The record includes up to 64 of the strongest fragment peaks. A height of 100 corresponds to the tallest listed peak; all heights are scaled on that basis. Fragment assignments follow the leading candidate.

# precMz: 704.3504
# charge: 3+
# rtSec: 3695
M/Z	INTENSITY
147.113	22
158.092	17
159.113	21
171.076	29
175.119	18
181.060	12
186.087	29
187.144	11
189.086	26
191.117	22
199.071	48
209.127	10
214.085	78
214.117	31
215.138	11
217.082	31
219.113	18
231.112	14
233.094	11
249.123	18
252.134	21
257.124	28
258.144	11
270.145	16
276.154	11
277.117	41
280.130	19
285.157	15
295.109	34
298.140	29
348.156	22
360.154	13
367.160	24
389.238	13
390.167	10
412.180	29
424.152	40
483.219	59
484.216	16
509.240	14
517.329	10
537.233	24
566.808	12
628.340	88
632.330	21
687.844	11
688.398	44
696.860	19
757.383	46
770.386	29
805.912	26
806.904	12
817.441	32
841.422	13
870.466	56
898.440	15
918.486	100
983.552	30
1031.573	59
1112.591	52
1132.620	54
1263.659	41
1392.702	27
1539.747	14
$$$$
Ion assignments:
147.113  y1 +K
276.154  y2 +E
389.238  y3 +L
517.329  y4 +K
688.398  y6 +GN
817.441  y7 +E
918.486  y8 +T
1031.573  y9 +L
1132.620  y10 +T
566.808  y10^2+
1263.659  y11 +M
632.330  y11^2+
1392.702  y12 +E
696.860  y12^2+
1539.747  y13 +F
770.386  y13^2+
805.912  y14^2+ +A
841.422  y15^2+ +A
898.440  y16^2+ +N
217.082  b2 +ES
258.144  y2-18
687.844  y12-18^2+
199.071  b2-18
298.140  b3-18
412.180  b4-18
483.219  b5-18
189.086  a2
158.092  internal-NA-28
186.087  internal-NA
187.144  internal-TL-28
191.117  internal-AF-28
214.117  internal-VN
215.138  internal-TL
219.113  internal-AF
233.094  internal-MT
249.123  internal-FE-28
257.124  internal-NAA
277.117  internal-FE
285.157  internal-VNA
348.156  internal-AFE
Plausible peptides:
1. ESVNAAFEMTLTEGNKLEK	very strong, 99%
PTMs: none
Chemical formula: C90H147N23O33S
Monoisotopic mass: 2110.0252 Da
Precursor mass error: +2.0 ppm
Share of listed intensity explained: 61%
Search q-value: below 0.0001
From protein: Enoyl-CoA hydratase, mitochondrial (Echs1, P14604)
Position in protein: 242-260
Species: Rattus norvegicus
Stretches of unproven order: E1-S2, G14-N15
Probable second peptide in the scan: FM(+15.99)ELLEPLNER [z=2] - y1 175.119, b2 295.109, b3 424.152, b4 537.233, y5 628.340, y6 757.383, y7 870.466, y8 983.552, y9 1112.591

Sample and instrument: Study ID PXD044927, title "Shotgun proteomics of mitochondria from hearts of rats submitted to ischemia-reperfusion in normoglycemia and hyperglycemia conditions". The biological source of the sample is Rattus norvegicus. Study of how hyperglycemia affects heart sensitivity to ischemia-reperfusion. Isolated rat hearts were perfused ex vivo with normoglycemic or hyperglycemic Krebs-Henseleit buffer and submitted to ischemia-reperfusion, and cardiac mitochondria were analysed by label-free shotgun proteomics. Experimental condition: material: cardiac mitochondria; treatment: ex vivo ischemia-reperfusion; medium: hyperglycemic Krebs-Henseleit buffer. Digestion enzyme: trypsin. MS used: Q Exactive HF.